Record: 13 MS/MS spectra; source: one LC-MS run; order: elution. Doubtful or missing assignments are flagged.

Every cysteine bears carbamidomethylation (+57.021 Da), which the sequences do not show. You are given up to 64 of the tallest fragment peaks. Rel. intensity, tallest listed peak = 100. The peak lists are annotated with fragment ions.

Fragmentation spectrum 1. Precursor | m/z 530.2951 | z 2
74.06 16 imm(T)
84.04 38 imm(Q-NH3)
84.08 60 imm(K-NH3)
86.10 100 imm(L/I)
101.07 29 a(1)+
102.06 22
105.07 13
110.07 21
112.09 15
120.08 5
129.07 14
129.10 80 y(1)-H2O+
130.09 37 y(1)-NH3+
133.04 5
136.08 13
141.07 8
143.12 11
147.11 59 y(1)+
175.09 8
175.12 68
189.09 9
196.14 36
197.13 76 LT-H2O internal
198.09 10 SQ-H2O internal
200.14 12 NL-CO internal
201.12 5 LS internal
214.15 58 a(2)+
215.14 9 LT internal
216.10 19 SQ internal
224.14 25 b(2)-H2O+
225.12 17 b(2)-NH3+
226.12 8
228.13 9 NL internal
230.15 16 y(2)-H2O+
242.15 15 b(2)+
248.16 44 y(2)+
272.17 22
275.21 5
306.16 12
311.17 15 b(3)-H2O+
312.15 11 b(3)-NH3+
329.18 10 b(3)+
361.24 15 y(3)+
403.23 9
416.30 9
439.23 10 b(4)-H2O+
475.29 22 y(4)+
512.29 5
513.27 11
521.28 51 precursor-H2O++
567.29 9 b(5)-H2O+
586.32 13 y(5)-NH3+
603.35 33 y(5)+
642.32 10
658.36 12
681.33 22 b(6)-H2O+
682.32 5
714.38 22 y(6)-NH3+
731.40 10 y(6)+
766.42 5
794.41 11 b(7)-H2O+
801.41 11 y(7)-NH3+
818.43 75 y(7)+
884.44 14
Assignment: QLSQQNLTK - 99%
Mods: none | Precursor error: +3.4 ppm | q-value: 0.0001 | Protein: Adenomatous polyposis coli protein (Apc, Q61315) | Protein positions: 2372-2380 | Residues whose order the peaks leave open: Q1-L2

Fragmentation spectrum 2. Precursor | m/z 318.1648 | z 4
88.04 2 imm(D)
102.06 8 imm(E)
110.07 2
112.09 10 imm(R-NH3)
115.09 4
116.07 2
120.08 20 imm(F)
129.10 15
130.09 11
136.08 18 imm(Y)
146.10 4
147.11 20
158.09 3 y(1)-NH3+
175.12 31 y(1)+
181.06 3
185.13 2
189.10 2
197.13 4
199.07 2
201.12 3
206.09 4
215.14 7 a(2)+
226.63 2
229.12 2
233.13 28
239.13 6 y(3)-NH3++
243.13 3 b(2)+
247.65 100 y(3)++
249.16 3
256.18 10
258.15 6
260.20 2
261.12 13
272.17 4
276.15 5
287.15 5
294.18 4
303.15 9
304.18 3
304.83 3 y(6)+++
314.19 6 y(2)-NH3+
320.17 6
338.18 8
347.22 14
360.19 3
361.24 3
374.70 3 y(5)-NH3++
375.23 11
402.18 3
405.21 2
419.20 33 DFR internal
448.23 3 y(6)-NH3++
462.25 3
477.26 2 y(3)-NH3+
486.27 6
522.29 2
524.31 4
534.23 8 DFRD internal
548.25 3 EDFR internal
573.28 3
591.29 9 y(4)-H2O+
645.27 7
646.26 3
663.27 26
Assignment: LEDFRDYRR - 80%; alternatively other - 20%

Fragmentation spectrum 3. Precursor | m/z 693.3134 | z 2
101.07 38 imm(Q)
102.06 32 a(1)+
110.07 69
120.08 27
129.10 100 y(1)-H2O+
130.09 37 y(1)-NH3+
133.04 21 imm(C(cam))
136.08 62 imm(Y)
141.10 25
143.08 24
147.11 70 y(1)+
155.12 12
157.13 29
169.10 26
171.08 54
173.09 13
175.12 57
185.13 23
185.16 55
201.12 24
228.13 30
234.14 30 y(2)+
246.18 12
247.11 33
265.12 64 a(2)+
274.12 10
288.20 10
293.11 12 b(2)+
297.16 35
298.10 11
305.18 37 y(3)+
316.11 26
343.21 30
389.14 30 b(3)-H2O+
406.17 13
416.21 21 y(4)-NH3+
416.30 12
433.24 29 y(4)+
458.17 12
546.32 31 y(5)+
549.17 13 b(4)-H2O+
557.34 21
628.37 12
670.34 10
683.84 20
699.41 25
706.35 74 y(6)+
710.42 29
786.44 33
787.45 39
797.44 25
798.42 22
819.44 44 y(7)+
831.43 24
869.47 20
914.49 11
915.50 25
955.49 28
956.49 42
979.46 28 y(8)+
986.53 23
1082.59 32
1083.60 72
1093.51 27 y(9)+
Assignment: EYNCLCLQASK - 99%
Mods: only the fixed ones | Precursor error: +0.5 ppm | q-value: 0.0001 | Protein: Nesprin-1 (Syne1, Q6ZWR6) | Protein positions: 3044-3054 | Residues whose order the peaks leave open: E1-Y2

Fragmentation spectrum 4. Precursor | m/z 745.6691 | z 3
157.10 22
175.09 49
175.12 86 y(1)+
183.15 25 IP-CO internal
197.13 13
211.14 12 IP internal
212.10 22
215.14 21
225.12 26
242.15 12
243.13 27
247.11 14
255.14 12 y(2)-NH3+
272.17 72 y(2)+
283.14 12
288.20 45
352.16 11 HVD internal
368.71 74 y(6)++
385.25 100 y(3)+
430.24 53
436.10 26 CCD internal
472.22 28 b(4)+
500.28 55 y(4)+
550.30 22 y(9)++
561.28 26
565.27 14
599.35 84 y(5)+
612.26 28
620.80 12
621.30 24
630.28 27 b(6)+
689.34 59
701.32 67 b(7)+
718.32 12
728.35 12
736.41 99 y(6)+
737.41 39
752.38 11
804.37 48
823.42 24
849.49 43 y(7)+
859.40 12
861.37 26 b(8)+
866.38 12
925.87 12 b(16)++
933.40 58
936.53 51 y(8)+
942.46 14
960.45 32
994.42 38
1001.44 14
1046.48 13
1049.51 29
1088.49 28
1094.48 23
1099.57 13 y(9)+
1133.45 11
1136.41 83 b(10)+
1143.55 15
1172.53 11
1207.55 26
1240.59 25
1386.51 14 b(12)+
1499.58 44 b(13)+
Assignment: ERADSAACCDYSLHVDIPR - 99%
Mods: only the fixed ones | Precursor error: +0.5 ppm | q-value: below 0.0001 | Protein: Dihydropyrimidinase-related protein 4 (Dpysl4, O35098) | Protein positions: 125-143 | Residues whose order the peaks leave open: E1-D4, S5-A6, C9-D10

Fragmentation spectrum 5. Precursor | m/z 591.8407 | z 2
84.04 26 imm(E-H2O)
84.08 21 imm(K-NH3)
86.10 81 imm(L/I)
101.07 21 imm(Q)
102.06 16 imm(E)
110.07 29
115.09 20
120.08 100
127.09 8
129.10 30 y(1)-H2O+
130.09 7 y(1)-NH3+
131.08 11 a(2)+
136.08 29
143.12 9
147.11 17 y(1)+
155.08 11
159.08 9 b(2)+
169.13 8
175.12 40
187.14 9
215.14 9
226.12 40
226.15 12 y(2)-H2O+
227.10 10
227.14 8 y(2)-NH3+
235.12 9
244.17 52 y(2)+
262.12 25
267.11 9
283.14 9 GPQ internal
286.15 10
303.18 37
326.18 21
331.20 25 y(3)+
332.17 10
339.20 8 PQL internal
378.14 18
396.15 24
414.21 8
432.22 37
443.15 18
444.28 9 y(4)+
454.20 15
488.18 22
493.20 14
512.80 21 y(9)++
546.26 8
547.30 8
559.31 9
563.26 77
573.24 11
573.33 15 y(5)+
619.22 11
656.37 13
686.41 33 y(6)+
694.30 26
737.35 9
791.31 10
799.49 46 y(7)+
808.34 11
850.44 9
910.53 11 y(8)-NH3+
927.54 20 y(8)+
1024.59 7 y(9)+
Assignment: TGPQLLELSPK - 99%
Mods: none | Precursor error: +1.1 ppm | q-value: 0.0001 | Protein: Dystonin (Dst, Q91ZU6) | Protein positions: 5822-5832 | Residues whose order the peaks leave open: T1-G2

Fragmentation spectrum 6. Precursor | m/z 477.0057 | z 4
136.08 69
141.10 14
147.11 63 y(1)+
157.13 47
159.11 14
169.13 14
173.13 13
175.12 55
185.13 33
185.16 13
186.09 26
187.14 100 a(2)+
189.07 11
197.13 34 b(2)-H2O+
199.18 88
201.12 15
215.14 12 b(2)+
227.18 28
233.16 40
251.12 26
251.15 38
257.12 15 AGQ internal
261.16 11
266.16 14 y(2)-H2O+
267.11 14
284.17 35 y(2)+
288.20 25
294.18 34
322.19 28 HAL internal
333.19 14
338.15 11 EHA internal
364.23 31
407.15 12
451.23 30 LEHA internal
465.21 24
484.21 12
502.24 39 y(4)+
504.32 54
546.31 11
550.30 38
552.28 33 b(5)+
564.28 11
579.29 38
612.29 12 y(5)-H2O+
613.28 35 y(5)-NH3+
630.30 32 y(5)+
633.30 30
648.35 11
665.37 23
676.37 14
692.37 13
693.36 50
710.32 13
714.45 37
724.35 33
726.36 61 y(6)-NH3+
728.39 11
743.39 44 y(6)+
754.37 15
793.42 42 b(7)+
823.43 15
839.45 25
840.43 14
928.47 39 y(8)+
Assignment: TLEHALQLAGQLQSMHK - 99%
Mods: none | Precursor error: -0.1 ppm | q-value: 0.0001 | Protein: Dystonin (Dst, Q91ZU6) | Protein positions: 5535-5551 | Residues whose order the peaks leave open: T1-L2, E3-A5, L6-Q7, L8-A9, G10-Q11, S14-M15

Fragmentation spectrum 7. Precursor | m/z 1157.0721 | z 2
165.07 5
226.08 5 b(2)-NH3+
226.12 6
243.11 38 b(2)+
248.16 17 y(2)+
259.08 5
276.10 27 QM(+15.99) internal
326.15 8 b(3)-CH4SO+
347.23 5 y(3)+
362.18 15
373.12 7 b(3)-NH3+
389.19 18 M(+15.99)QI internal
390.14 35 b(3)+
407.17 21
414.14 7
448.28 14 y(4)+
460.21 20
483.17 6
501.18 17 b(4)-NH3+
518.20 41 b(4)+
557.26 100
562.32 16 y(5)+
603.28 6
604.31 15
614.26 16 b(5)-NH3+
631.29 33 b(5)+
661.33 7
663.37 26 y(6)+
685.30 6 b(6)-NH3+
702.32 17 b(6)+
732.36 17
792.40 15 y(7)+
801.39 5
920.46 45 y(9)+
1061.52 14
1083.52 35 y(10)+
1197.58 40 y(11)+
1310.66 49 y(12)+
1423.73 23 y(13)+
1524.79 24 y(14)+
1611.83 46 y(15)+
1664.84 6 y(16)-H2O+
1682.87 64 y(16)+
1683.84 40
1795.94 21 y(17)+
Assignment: NQM(+15.99)QIASTLLNYGAETNTVTK - 99%
Mods: oxidation on M3 | Precursor error: -0.9 ppm | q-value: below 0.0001 | Protein: Ankyrin-2 (Ank2, Q8C8R3) | Protein positions: 640-660 | Residues whose order the peaks leave open: N1-Q2, G13-A14, T20-K21

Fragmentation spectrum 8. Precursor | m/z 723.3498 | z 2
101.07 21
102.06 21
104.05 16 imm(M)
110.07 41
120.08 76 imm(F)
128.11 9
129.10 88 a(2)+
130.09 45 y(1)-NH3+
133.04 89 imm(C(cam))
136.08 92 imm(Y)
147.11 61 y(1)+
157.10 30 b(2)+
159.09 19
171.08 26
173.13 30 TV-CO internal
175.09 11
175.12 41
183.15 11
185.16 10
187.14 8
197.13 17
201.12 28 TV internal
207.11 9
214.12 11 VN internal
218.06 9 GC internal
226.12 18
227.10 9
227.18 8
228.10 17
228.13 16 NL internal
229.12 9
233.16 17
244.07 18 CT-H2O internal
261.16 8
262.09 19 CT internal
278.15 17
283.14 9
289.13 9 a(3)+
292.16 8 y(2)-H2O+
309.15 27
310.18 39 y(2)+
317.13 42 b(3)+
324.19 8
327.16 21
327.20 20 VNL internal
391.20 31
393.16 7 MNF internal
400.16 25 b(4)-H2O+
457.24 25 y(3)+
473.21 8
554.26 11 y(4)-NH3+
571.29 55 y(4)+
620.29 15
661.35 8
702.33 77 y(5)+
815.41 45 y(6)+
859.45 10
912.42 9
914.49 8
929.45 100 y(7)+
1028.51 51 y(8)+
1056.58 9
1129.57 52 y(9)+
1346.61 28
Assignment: VGCTVNLMNFYK - 99%
Mods: only the fixed ones | Precursor error: +0.5 ppm | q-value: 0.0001 | Protein: Dedicator of cytokinesis protein 3 (Dock3, Q8CIQ7) | Protein positions: 1214-1225 | Residues whose order the peaks leave open: V1-G2

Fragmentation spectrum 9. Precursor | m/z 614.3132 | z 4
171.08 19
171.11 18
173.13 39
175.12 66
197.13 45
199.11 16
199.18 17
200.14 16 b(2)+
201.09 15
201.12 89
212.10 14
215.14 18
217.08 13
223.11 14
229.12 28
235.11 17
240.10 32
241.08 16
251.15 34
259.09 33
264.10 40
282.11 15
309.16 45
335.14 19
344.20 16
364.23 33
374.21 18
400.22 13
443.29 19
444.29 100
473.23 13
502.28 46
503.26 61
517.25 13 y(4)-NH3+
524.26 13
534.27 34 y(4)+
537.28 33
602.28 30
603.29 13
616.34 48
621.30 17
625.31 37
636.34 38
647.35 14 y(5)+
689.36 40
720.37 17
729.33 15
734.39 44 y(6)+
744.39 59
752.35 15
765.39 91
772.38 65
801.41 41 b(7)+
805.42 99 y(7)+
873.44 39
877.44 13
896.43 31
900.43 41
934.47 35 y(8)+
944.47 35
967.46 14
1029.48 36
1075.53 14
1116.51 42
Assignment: AKPVFEEPPNPTNVEASLQQMK - 90%
Mods: none | Precursor error: -1.0 ppm | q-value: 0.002 | Protein: Tropomodulin-2 (Tmod2, Q9JKK7) | Protein positions: 172-193 | Residues whose order the peaks leave open: A1-K2, P3-E7, P8-V14, Q19-K22
Likely interfering peptide: HSQALVEMAEQLEQAR/3 at m/z 613.97, with 175.12: y(1)+ | 374.21: y(3)+ | 503.26: y(4)+ | 537.28: b(5)+ | 616.34: y(5)+ | 636.34: b(6)+ | 765.39: b(7)+ | 873.44: y(7)+ | 896.43: b(8)+ | 944.47: y(8)+ | 967.46: b(9)+

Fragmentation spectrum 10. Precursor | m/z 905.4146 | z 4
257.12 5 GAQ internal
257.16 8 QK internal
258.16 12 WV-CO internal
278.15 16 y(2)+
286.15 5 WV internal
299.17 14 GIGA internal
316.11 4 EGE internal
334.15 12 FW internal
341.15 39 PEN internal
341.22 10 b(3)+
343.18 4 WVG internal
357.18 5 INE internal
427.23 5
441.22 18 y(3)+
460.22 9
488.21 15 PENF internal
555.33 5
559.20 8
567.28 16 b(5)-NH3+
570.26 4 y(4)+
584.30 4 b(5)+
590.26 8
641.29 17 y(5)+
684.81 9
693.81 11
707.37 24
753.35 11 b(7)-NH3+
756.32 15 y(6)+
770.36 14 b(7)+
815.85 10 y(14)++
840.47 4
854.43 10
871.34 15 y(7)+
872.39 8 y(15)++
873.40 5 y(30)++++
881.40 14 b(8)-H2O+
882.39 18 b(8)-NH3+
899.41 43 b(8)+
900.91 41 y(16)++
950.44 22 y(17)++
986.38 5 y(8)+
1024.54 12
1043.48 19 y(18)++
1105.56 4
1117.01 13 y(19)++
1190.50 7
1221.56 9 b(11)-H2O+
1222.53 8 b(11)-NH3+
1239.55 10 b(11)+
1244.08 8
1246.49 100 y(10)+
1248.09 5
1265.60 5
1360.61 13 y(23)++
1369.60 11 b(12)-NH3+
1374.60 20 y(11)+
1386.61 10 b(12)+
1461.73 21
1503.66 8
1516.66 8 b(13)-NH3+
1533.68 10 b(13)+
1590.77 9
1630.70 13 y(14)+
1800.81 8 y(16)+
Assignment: QVINEGEEPENFFWVGIGAQKPYDDDAEYMK - 99%
Mods: none | Precursor error: -0.1 ppm | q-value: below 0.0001 | Protein: Protein flightless-1 homolog (Flii, Q9JJ28) | Protein positions: 1134-1164 | Residues whose order the peaks leave open: V2-I3, N4-E5, G6-E7, P9-N11, G18-Q20, P22-Y23, M30-K31

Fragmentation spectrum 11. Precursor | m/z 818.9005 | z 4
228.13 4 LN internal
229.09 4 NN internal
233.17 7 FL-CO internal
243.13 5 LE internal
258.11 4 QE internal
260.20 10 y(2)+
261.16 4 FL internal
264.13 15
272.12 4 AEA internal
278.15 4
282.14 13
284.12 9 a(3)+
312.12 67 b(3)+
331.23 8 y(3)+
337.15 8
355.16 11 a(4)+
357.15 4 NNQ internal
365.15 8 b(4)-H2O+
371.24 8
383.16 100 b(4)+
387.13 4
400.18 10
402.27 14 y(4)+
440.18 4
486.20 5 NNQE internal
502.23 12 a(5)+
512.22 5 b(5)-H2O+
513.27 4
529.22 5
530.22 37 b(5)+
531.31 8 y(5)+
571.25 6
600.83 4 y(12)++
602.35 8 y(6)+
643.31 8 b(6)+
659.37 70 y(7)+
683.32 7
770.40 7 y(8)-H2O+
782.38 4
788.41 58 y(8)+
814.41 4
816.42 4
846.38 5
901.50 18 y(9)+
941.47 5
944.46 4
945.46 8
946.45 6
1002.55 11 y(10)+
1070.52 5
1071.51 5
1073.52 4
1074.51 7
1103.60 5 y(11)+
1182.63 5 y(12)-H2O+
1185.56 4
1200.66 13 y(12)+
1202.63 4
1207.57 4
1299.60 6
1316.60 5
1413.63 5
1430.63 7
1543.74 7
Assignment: (-17.03)-QAEAFLNNQEYVLAHTEMPTTLEGAEAAIK - 99%
Mods: cyclisation to pyroglutamate on the N-terminus | Precursor error: +0.7 ppm | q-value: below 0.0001 | Protein: Spectrin beta chain, non-erythrocytic 1 (Sptbn1, Q62261) | Protein positions: 1180-1209 | Residues whose order the peaks leave open: Q1-E3, N7-M18, I29-K30

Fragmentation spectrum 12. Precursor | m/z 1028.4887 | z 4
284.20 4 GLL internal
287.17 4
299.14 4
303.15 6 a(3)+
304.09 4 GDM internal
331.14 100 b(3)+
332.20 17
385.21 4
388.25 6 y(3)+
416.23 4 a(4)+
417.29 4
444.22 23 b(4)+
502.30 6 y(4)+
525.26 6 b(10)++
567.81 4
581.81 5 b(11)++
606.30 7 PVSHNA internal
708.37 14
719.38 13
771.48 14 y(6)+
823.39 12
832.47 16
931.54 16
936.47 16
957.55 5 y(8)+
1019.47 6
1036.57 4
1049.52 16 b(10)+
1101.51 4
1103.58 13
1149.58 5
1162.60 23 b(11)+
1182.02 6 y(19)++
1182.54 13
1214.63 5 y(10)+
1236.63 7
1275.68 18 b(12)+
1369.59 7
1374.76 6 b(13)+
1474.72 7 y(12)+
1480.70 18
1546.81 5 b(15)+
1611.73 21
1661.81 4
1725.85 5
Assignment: CGLLPVSHNALLVGDMAYYDFNGEMEQEADRINLQK - 90%
Mods: only the fixed ones | Precursor error: -0.7 ppm | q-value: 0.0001 | Protein: Beta-adducin (Add2, Q9QYB8) | Protein positions: 241-276 | Residues whose order the peaks leave open: C1-L3, P5-A10, G14-D15, M16-A17, Y18-E24, M25-E26, Q27-E28, A29-D30, R31-I32, L34-K36

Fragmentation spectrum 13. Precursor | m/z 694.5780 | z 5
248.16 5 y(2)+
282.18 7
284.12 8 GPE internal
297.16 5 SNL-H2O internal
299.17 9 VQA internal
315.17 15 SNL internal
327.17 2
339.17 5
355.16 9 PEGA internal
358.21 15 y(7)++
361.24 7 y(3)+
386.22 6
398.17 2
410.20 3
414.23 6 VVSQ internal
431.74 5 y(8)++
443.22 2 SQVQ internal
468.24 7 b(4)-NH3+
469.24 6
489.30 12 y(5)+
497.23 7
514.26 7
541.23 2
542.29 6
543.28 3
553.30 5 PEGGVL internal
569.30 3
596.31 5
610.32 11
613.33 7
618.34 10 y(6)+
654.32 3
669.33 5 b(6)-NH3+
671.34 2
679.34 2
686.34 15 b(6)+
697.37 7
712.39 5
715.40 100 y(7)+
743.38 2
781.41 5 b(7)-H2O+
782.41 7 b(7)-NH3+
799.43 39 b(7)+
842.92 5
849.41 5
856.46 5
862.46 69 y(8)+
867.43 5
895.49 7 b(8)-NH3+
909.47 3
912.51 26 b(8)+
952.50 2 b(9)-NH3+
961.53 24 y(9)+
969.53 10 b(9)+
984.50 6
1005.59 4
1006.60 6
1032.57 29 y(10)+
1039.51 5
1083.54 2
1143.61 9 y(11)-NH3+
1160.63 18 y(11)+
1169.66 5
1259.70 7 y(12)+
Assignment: IKQDSNLIGPEGGVLSSTVVSQVQAVFPEGALTK - 90%
Mods: none | Precursor error: +0.7 ppm | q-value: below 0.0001 | Protein: Ankyrin-2 (Ank2, Q8C8R3) | Protein positions: 1124-1157 | Residues whose order the peaks leave open: I1-N6, P10-Q22, G30-A31, T33-K34

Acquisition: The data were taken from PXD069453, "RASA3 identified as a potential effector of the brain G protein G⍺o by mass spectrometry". Derived from Mus musculus. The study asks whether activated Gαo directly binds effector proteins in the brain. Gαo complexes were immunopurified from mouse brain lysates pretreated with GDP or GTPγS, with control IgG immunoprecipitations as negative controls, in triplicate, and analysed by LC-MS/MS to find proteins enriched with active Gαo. Sample conditions: material: whole brain lysate immunoprecipitate; treatment: control IgG IP; extract: gel plug in-gel tryptic digest. The digest was prepared with trypsin. Spectrometer: Q Exactive Plus.